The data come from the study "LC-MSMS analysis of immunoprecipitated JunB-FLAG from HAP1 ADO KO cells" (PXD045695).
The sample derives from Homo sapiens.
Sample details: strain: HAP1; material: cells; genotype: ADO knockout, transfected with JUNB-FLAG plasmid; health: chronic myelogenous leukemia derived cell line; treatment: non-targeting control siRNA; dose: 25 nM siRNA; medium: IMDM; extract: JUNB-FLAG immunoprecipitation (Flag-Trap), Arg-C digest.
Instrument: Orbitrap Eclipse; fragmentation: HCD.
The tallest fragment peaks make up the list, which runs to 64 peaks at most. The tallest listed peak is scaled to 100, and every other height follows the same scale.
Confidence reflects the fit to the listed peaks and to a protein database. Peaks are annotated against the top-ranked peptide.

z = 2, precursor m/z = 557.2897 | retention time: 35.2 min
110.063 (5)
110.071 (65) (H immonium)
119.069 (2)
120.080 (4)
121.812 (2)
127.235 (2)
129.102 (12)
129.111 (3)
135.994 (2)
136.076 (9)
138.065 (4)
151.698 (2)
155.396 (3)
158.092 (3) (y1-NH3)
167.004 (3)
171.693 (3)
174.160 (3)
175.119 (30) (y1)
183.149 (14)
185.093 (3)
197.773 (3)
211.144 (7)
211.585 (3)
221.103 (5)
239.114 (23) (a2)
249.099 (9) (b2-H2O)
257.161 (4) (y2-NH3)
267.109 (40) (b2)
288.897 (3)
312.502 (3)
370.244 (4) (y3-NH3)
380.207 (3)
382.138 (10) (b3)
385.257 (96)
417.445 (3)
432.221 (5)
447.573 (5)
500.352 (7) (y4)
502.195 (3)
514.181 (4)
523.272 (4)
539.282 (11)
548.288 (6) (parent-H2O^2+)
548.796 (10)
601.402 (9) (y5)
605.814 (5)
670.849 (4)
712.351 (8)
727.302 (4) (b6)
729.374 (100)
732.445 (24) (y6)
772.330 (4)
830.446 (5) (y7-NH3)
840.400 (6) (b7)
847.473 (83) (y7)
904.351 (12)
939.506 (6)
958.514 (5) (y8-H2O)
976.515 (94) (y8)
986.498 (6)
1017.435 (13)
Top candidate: HEDMTLLVR
Match probability: 0.99
Not ruled out: none found
Modified residues: none | Molecular formula: C47H80N14O15S | Mass error: +0.0 ppm | Intensity explained: 52% | Order not shown by the fragments: none